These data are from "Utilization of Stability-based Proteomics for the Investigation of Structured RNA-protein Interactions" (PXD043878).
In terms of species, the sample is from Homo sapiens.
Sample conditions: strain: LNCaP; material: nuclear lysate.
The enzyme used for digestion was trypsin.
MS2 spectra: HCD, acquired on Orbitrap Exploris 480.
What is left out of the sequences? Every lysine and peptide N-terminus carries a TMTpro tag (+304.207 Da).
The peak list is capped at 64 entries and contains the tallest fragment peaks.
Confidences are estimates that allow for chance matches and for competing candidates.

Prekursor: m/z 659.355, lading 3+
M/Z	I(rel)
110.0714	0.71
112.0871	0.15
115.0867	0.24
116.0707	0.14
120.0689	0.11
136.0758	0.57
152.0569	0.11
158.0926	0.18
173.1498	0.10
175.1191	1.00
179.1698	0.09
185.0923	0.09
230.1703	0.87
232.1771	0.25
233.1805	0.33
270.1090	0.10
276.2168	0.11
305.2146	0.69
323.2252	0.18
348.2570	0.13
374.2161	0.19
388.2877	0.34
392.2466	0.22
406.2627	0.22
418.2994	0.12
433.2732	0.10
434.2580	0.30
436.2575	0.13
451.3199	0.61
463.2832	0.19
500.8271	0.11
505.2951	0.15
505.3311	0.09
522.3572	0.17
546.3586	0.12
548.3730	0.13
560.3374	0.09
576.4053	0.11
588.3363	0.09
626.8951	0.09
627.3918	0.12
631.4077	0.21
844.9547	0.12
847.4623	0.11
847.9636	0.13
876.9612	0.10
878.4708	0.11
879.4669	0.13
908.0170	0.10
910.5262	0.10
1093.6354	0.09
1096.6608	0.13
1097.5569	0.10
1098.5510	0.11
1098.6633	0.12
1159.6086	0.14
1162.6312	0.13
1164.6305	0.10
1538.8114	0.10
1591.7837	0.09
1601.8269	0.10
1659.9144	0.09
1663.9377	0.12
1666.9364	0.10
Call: SGKFM[Oxidation]NPTDQAR
Conf.: probable
Competing matches: none
Backbone bonds with an ion: 4 of 11 | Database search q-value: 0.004 | Organism: Homo sapiens | Measured neutral mass: 1975.043 Da
Ions assigned: 175.12 -> y1; 305.21 -> tag ion; 392.25 -> b1; 374.22 -> y3; 158.09 -> y1-NH3; 112.09 -> immonium R-NH3; 588.34 -> b5²⁺